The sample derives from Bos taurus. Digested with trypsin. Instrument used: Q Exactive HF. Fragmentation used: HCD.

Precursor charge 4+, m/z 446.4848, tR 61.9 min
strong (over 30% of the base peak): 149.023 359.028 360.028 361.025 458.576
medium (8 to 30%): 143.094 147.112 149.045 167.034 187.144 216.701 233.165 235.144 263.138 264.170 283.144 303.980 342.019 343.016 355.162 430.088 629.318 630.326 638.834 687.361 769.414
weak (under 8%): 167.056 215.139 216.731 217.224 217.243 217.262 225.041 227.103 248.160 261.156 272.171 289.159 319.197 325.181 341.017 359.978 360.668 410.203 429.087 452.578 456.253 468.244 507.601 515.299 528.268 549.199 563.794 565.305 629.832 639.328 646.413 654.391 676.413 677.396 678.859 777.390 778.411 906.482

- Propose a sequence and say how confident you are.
  VYFPEQIHDVVHATK - 99%

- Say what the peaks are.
  y1 at 147.112 | y2 at 248.160 | y3 at 319.197 | y4 at 456.253 | y6 at 654.391 | y7 at 769.414 | y8 at 906.482 | y11^2 at 638.834 | y12^2 at 687.361 | y12^3 at 458.576 | y13^3 at 507.601 | b2 at 263.138 | b3 at 410.203 | y10-H2O^2 at 565.305 | y11-H2O^2 at 629.832 | y11-NH3^2 at 630.326 | a2 at 235.144 | int. PEQ at 355.162 | int. PEQI at 468.244

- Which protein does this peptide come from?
  Neutral cholesterol ester hydrolase 1 (NCEH1, Q1JQE6), residues 153 to 167.

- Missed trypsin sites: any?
  No missed sites.

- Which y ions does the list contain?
  y1, y2, y3, y4, y6, y7, y8, y11, y12 and y13.

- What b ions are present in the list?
  b2 and b3.